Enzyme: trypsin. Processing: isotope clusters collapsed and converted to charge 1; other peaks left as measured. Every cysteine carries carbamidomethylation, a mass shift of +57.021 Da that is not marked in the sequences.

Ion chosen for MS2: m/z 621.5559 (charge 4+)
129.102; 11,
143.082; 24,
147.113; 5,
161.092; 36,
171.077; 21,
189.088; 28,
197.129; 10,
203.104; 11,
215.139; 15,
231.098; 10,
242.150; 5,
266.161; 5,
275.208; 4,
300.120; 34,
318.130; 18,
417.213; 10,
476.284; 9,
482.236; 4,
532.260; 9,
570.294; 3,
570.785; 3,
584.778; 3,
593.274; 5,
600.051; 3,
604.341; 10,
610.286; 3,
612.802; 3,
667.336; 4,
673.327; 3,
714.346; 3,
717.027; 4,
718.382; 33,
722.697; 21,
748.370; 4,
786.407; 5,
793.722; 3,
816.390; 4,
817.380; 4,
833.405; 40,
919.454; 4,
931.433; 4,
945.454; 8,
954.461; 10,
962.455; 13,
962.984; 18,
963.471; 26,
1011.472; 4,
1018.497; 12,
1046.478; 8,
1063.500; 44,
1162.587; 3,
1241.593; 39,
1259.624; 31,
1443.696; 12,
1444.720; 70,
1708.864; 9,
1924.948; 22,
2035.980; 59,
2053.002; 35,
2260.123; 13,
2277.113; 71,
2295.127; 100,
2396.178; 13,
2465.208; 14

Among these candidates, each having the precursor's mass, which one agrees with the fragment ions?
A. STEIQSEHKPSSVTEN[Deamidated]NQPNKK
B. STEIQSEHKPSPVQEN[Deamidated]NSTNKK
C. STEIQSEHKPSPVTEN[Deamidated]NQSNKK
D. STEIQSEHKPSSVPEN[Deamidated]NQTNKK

Option C. The b and y ions that match come to 17 for A, 20 for B, 26 for C and 17 for D.

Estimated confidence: good
Also possible: STEIQSEHKPSPVTENN[Deamidated]QSNKK, speculative
Assigned peaks for the leading candidate: 147.113 = y1+; 275.208 = y2+; 476.284 = y4+; 604.341 = y5+; 718.382 = y6+; 833.405 = y7+; 417.213 = y7++; 962.455 = y8+; 1063.500 = y9+; 532.260 = y9++; 1162.587 = y10+; 1259.624 = y11+; 1443.696 = y13+; 786.407 = y14++; 1708.864 = y15+; 570.294 = y15+++; 919.454 = y16++; 1924.948 = y17+; 962.984 = y17++; 2053.002 = y18+; 722.697 = y19+++; 2295.127 = y20+; 2396.178 = y21+; 189.088 = b2+; 318.130 = b3+; 612.802 = b11++; 129.102 = y1-H2O+; 816.390 = y7-NH3+; 1046.478 = y9-NH3+; 954.461 = y17-NH3++; 2035.980 = y18-NH3+; 1018.497 = y18-NH3++; 2277.113 = y20-H2O+; 171.077 = b2-H2O+; 300.120 = b3-H2O+; 817.380 = b15-NH3++; 931.433 = b17-H2O++; 161.092 = a2+; 197.129 = PV internal; 203.104 = TE-CO internal; 231.098 = TE internal; 242.150 = IQ internal; 266.161 = HK internal; 482.236 = SEHK internal